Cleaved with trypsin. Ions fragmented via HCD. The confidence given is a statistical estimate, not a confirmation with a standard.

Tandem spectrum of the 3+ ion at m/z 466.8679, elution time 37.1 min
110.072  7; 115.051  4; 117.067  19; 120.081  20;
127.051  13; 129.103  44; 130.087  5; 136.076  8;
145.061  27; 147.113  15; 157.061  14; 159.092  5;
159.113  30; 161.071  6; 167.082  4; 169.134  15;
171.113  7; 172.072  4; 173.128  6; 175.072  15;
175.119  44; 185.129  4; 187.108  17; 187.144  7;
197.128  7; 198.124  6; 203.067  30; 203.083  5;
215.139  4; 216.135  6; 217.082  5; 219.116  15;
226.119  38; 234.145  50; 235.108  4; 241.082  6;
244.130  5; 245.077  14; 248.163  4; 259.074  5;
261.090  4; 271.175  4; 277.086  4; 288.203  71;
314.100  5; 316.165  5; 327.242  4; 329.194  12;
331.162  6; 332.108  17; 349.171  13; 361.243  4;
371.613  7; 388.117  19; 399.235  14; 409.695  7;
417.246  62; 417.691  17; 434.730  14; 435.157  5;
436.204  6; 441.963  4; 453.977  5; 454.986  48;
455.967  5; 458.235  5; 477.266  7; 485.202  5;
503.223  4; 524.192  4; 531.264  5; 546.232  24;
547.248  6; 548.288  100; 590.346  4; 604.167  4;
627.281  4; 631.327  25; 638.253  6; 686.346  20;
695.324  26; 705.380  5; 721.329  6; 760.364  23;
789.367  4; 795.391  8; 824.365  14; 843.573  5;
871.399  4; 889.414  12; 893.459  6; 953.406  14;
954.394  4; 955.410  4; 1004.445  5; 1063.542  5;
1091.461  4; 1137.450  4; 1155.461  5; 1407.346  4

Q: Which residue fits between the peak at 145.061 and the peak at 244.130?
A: Measured gap 99.069 versus residue mass 99.068: a match to valine (V).

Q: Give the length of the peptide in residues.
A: A total of 12 residues.

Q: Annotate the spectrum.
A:
| m/z | ion |
|---|---|
| 175.12 | y1 |
| 288.20 | y2 |
| 417.25 | y3 |
| 548.29 | y4 |
| 695.32 | y5 |
| 824.37 | y6 |
| 953.41 | y7 |
| 1155.46 | y9 |
| 145.06 | b2 |
| 244.13 | b3 |
| 331.16 | b4 |
| 271.18 | y2-NH3 |
| 399.24 | y3-H2O |
| 531.26 | y4-NH3 |
| 631.33 | y5-CH4SO |
| 760.36 | y6-CH4SO |
| 889.41 | y7-CH4SO |
| 1137.45 | y9-H2O |
| 127.05 | b2-H2O |
| 226.12 | b3-H2O |
| 117.07 | a2 |
| 216.14 | a3 |
| 314.10 | internal SDE-H2O |
| 332.11 | internal SDE |

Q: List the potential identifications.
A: GSVSDEEM(ox)MELR, probability 99%

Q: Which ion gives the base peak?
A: The identity of the m/z 548.288 peak is y4: the last 4 residues (MELR), charge 1+.

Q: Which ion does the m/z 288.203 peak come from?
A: Assignment for m/z 288.203: y2, i.e. the last 2 residues (LR), charge 1+.

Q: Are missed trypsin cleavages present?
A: None present.